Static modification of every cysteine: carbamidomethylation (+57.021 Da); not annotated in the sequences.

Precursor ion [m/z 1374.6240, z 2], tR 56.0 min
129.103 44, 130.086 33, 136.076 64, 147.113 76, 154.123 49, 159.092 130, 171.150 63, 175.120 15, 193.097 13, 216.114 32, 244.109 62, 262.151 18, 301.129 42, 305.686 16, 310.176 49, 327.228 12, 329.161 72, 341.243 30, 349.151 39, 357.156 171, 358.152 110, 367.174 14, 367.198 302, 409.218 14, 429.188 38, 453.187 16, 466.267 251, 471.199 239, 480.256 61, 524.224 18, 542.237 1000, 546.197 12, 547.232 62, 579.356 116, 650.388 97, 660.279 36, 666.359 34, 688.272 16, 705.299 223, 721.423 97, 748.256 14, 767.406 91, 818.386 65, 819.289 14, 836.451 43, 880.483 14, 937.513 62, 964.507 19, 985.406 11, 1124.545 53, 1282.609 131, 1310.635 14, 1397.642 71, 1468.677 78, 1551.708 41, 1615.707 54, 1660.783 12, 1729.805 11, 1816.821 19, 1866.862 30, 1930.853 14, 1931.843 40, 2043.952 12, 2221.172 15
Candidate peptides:
1. [+42.0106]-AGWNAYIDSLM[+15.9949]ADGTCQDAAIVGYK, probability 0.99
PTMs: acetylation on the N-terminus and oxidation on M11
Theoretical neutral mass: 2747.2207 Da
Precursor mass error: +4.6 ppm
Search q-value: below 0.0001
Observed mass: 2747.233 Da
Residues whose order the peaks leave open: A1-W3, D8-L10, G14-T15
Explained peaks: 542.237 [b(5)], 367.198 [y(3)], 466.267 [y(4)], 471.199 [b(4)], 705.299 [b(6)], 357.156 [b(3)], 1282.609 [y(12)], 159.092 [imm. W], 579.356 [y(5)], 358.152 [internal-GWN], 721.423 [y(7)], 650.388 [y(6)], 1468.677 [y(14)], 147.113 [y(1)], 329.161 [a(3)], 1397.642 [y(13)], 818.386 [b(7)], 136.076 [imm. Y], 244.109 [internal-GW], 1615.707 [y(15)], 1124.545 [y(10)], 310.176 [y(2)], 129.103 [y(1)-H2O], 836.451 [y(8)], 301.129 [internal-WN], 1551.708 [y(15)-CH4SO], 349.151 [internal-NAY], 429.188 [internal-GWNA], 130.086 [y(1)-NH3], 216.114 [internal-GW-CO], 1866.862 [y(18)-CH4SO], 964.507 [y(9)], 524.224 [b(5)-H2O], 453.187 [b(4)-H2O], 688.272 [b(6)-NH3], 1930.853 [y(18)], 2043.952 [y(19)]

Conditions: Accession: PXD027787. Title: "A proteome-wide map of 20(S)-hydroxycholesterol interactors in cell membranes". The sample material stems from Mus musculus. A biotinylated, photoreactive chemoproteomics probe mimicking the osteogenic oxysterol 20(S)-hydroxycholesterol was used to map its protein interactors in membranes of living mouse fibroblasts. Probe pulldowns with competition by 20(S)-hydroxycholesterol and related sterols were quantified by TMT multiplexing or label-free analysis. Digest: trypsin. Fragmentation used: HCD.